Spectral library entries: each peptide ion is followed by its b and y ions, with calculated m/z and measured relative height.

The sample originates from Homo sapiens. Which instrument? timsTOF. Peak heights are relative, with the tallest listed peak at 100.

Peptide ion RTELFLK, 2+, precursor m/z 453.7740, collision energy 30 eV
* 258.156(76) (b_2)
* 260.197(97) (y_2)
* 387.199(89) (b_3)
* 407.265(95) (y_3)
* 500.283(45) (b_4)
* 520.349(33) (y_4)
* 647.351(100) (b_5)
* 750.440(44) (y_6)
* 760.435(54) (b_6)

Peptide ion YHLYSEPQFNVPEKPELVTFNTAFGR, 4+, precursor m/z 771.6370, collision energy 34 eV
* 301.130(45) (b_2)
* 379.209(60) (y_3)
* 397.179(55) (b_6++)
* 450.246(42) (y_4)
* 551.294(51) (y_5)
* 577.277(39) (b_4)
* 583.269(20) (b_9++)
* 640.291(46) (b_10++)
* 664.309(48) (b_5)
* 665.337(100) (y_6)
* 740.401(39) (y_13++)
* 793.352(21) (b_6)
* 812.405(15) (y_7)
* 853.449(57) (y_15++)
* 890.404(33) (b_7)
* 902.983(33) (y_16++)
* 913.453(40) (y_8)
* 960.005(87) (y_17++)
* 1012.521(36) (y_9)
* 1018.463(79) (b_8)
* 1033.539(67) (y_18++)
* 1036.510(52) (b_17++)
* 1136.568(33) (b_19++)
* 1165.531(20) (b_9)
* 1210.102(56) (b_20++)
* 1254.648(39) (y_11)
* 1279.574(65) (b_10)
* 1351.700(20) (y_12)
* 1378.643(35) (b_11)
* 1479.795(36) (y_13)

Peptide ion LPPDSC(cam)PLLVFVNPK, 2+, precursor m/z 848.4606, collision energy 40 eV
* 211.144(91) (b_2)
* 510.256(82) (b_5)
* 670.286(100) (b_6)
* 703.414(34) (y_6)
* 880.423(25) (b_8)
* 993.507(80) (b_9)
* 1026.635(45) (y_9)
* 1092.576(30) (b_10)
* 1388.724(30) (y_12)
* 1485.777(59) (y_13)
* 1549.808(67) (b_14)

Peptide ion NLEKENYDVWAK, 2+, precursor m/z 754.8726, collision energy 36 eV
* 228.134(42) (b_2)
* 357.177(100) (b_3)
* 404.229(49) (y_3)
* 485.272(55) (b_4)
* 503.298(45) (y_4)
* 614.314(40) (b_5)
* 618.325(71) (y_5)
* 728.357(48) (b_6)
* 781.388(37) (y_6)
* 895.431(100) (y_7)
* 1006.448(31) (b_8)
* 1024.473(51) (y_8)
* 1105.516(60) (b_9)
* 1152.568(56) (y_9)
* 1281.611(52) (y_10)
* 1291.595(39) (b_10)

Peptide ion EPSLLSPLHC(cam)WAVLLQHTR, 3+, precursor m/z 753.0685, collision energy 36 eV
* 227.103(12) (b_2)
* 276.167(25) (y_2)
* 314.135(18) (b_3)
* 327.688(23) (y_5++)
* 384.230(8) (y_6++)
* 413.226(21) (y_3)
* 427.219(45) (b_4)
* 433.764(23) (y_7++)
* 469.283(32) (y_8++)
* 540.303(13) (b_5)
* 541.284(33) (y_4)
* 562.322(26) (y_9++)
* 567.784(20) (b_10++)
* 627.335(14) (b_6)
* 642.338(55) (y_10++)
* 654.368(78) (y_5)
* 660.824(23) (b_11++)
* 696.342(30) (b_12++)
* 710.867(24) (y_11++)
* 724.388(29) (b_7)
* 745.877(44) (b_13++)
* 767.409(23) (y_12++)
* 767.452(31) (y_6)
* 802.419(28) (b_14++)
* 815.935(46) (y_13++)
* 837.472(13) (b_8)
* 859.451(100) (y_14++)
* 866.521(67) (y_7)
* 915.993(100) (y_15++)
* 937.558(44) (y_8)
* 972.535(24) (y_16++)
* 974.531(14) (b_9)
* 991.519(21) (b_17++)
* 1016.051(80) (y_17++)
* 1064.578(5) (y_18++)
* 1123.637(15) (y_9)
* 1283.668(10) (y_10)
* 1420.727(11) (y_11)
* 1533.811(7) (y_12)